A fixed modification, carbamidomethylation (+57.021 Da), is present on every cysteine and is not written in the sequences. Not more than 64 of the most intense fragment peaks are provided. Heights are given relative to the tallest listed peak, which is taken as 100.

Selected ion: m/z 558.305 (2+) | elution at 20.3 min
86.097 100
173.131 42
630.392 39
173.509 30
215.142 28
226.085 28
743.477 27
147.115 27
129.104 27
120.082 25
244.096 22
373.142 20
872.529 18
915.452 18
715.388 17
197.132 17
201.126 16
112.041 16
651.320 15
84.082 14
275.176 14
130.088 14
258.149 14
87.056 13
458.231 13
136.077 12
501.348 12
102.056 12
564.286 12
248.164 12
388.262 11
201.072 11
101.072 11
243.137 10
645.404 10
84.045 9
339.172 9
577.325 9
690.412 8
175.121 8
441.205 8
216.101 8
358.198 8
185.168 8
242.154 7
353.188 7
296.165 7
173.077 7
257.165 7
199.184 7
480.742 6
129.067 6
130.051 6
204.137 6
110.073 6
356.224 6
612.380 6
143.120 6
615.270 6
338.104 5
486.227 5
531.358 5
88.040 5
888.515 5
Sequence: [+42.0106]-SNEIELLQK [0.99]
Modified residues: acetylation on the N-terminus
Monoisotopic mass: 1114.5870 Da
Intensity explained: 58%
Observed mass: 1114.595 Da
Residues whose order the peaks leave open: none
Interpreted peaks:
84.045	immonium E-H2O
84.082	immonium K-NH3
86.097	immonium L/I
87.056	immonium N
101.072	immonium Q
102.056	a_1
129.104	y_1-H2O
130.051	b_1
130.088	y_1-NH3
147.115	y_1
215.142	int. EI-CO
216.101	a_2
226.085	b_2-H2O
242.154	int. LQ
243.137	int. EI
244.096	b_2
257.165	y_2-H2O
258.149	y_2-NH3
275.176	y_2
356.224	int. IEL
373.142	b_3
388.262	y_3
458.231	a_4
486.227	b_4
501.348	y_4
612.380	y_5-H2O
615.270	b_5
630.392	y_5
743.477	y_6
872.529	y_7

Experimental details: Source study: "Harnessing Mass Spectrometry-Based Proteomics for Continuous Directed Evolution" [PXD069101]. The sample derives from Saccharomyces cerevisiae. Sample conditions: method: nano C18 LC, Orbitrap Fusion DDA, label-free. Proteins were subjected to digestion with trypsin. The data were collected using HCD fragmentation.